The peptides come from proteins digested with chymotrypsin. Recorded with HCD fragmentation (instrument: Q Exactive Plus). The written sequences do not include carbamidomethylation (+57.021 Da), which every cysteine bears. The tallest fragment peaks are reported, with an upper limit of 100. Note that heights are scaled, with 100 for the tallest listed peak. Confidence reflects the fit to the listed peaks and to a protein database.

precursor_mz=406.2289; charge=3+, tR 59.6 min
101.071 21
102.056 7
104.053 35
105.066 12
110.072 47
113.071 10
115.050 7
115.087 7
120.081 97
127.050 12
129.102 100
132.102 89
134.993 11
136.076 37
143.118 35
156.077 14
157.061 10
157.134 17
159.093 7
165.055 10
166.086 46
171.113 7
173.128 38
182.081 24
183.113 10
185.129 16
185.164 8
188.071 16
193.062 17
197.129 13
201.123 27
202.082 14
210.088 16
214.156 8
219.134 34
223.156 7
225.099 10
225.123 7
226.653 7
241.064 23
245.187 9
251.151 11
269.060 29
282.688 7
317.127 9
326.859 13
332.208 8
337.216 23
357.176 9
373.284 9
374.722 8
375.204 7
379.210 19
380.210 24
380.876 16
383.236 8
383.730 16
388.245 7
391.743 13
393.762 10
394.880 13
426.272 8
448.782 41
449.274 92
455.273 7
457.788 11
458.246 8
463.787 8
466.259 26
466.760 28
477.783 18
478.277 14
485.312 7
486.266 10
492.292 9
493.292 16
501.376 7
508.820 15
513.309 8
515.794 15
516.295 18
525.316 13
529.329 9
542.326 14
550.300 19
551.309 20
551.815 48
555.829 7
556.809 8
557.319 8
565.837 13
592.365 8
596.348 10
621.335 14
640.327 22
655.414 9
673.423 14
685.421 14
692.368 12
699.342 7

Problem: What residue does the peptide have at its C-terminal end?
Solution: Leucine or isoleucine, symbol L/I.

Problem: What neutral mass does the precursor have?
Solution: 1215.665 Da, which is the difference m/z − 1.00728 multiplied by 3.

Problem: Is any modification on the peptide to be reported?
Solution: No, none.

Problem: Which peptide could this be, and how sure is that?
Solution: NGMQLGDKKLL
Match confidence: confident, 99%

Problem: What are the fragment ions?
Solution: 132.10 y1; 245.19 y2; 373.28 y3; 501.38 y4; 673.42 y6; 337.22 y6²⁺; 393.76 y7²⁺; 457.79 y8²⁺; 551.82 y10²⁺; 655.41 y6-H2O; 448.78 y8-H2O²⁺; 449.27 y8-NH3²⁺; 317.13 internal GMQ; 485.31 internal DKKL; 101.07 imm(Q); 104.05 imm(M)

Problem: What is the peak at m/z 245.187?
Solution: The ion at m/z 245.187 is y2, corresponding to the last 2 residues (LL), charge 1+.

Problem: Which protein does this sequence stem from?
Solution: Splicing factor U2AF 65 kDa subunit (U2AF2, P26368), residues 321 to 331.

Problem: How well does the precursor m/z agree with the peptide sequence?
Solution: theoretical_mz=406.2288; error=+0.3 ppm.